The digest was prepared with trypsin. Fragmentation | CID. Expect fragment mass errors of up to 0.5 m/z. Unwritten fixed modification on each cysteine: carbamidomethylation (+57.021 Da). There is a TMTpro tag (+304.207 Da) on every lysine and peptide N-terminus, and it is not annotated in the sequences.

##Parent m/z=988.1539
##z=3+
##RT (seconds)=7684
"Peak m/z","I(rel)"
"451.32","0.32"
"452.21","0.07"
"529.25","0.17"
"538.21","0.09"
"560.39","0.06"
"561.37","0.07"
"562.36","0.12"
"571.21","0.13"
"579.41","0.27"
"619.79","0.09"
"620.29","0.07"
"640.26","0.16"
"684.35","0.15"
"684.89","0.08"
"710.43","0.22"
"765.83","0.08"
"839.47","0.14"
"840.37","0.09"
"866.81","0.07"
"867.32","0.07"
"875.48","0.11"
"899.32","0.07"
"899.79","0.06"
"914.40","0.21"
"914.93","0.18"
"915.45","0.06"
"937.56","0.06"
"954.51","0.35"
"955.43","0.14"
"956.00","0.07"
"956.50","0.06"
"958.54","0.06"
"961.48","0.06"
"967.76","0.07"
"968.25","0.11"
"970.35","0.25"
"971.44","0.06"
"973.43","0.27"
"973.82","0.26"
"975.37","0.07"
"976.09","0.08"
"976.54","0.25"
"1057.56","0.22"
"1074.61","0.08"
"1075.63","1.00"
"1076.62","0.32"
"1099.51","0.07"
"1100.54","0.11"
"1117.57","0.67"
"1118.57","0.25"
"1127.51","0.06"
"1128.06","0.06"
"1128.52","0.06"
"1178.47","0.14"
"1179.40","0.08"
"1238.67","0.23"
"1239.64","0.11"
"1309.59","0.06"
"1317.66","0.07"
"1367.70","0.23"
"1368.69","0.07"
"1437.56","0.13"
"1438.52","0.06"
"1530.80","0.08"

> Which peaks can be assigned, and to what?
1075.63 -> b(8), 1117.57 -> y(6), 954.51 -> y(5), 451.32 -> y(1), 1076.62 -> b(8) iso1, 579.41 -> y(2), 1118.57 -> y(6) iso1, 976.54 -> b(7), 1238.67 -> b(9), 1367.70 -> b(10), 710.43 -> y(3), 1057.56 -> b(8)-H2O, 914.40 -> b(14)-H2O²⁺, 684.35 -> b(10)²⁺, 955.43 -> y(5) iso1, 839.47 -> y(4), 562.36 -> y(2)-NH3, 1239.64 -> b(9) iso1, 875.48 -> b(6), 1100.54 -> y(6)-NH3, 840.37 -> y(4) iso1, 1530.80 -> b(11), 765.83 -> b(11)²⁺, 561.37 -> y(2)-H2O, 1368.69 -> b(10) iso1, 1099.51 -> y(6)-H2O, 452.21 -> y(1) iso1, 1317.66 -> y(8), 1128.52 -> y(16)-H2O²⁺, 958.54 -> b(7)-H2O, 937.56 -> y(5)-NH3, 560.39 -> b(3)

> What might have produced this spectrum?
ALAEDATVYEYDSIYDEMQK
P(correct): 0.99

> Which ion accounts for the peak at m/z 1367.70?
The ion at m/z 1367.70 is b(10), corresponding to the first 10 residues (ALAEDATVYE), charge 1+.

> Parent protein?
Nuclear speckle splicing regulatory protein 1 (NSRP1, Q9H0G5), residues 65 to 84.

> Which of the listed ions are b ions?
b3, b6, b7, b8, b9, b10 and b11.

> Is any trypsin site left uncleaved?
The peptide contains none.